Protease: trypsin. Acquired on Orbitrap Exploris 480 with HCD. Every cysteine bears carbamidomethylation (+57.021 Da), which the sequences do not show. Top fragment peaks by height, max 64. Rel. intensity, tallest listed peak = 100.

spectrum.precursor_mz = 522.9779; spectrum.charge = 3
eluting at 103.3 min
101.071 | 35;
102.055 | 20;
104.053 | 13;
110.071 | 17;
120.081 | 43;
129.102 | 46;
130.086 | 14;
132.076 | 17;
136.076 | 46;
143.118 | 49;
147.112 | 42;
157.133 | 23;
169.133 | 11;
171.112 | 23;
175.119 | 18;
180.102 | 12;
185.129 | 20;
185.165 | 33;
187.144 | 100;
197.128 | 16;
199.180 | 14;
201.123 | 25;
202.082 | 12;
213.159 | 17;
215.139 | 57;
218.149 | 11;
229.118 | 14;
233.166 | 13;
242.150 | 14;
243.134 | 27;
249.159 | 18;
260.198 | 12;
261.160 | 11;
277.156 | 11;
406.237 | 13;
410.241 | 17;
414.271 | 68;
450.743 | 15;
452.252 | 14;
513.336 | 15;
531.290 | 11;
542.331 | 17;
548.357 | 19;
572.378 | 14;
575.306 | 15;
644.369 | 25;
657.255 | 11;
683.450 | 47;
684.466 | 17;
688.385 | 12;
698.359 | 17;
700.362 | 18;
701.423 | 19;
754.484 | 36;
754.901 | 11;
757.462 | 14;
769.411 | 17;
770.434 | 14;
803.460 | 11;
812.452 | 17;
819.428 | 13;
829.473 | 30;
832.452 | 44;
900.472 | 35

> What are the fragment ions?
  147.112 y1
  260.198 y2
  414.271 y4
  513.336 y5
  683.450 y7
  754.484 y8
  171.112 b2
  700.362 b8
  129.102 y1-H2O
  130.086 y1-NH3
  143.118 a2
  242.150 LAG internal

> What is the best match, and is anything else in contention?
AVGNVTSALAGLVPGLK [99%]

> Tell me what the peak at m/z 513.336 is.
For m/z 513.336, the assignment is y5: the last 5 residues (VPGLK), charge 1+.

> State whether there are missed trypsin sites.
The peptide contains none.